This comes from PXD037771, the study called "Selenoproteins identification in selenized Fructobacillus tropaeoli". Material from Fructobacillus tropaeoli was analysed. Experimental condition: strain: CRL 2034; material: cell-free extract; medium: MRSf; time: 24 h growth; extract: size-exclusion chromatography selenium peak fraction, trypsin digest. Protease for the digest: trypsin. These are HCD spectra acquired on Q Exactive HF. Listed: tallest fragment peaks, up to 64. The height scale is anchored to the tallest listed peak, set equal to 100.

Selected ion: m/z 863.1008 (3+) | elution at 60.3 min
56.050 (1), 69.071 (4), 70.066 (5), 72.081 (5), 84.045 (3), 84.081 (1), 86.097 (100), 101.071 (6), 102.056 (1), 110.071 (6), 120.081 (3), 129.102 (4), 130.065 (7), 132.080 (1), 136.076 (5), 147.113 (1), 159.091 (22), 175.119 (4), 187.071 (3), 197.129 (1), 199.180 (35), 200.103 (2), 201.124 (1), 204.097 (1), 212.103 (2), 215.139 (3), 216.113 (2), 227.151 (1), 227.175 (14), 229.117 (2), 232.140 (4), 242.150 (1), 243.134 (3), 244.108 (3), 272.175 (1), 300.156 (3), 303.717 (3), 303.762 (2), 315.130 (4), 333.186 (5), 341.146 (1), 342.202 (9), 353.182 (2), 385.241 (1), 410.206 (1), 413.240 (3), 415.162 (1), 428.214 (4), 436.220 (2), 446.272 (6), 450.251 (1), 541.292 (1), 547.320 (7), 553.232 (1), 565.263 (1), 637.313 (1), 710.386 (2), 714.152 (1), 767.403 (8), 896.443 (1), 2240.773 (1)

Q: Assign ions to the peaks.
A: 175.119 (y1), 232.140 (y2), 333.186 (y3), 446.272 (y4), 547.320 (y5), 710.386 (y6), 767.403 (y7), 896.443 (y8), 227.175 (b2), 342.202 (b3), 413.240 (b4), 541.292 (b5), 199.180 (a2), 187.071 (DA internal), 197.129 (TL-H2O internal), 200.103 (AQ internal), 201.124 (LS internal), 215.139 (TL internal), 216.113 (GW-CO internal), 229.117 (LD internal), 242.150 (QL internal), 243.134 (LE internal), 244.108 (GW internal), 300.156 (LDA internal), 315.130 (DAQ internal), 428.214 (LDAQ internal), 84.045 (imm(E-H2O)), 86.097 (imm(L/I)), 101.071 (imm(Q)), 102.056 (imm(E)), 110.071 (imm(H)), 136.076 (imm(Y)), 159.091 (imm(W))

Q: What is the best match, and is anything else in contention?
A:
1) ILDAQLSEHQAEGWLEGYTLTGR (high, 99%)

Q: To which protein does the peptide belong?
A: Phosphoketolase (FTRO_0080320, A0A3F3H105), residues 475 to 497.

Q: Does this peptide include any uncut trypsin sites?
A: None present.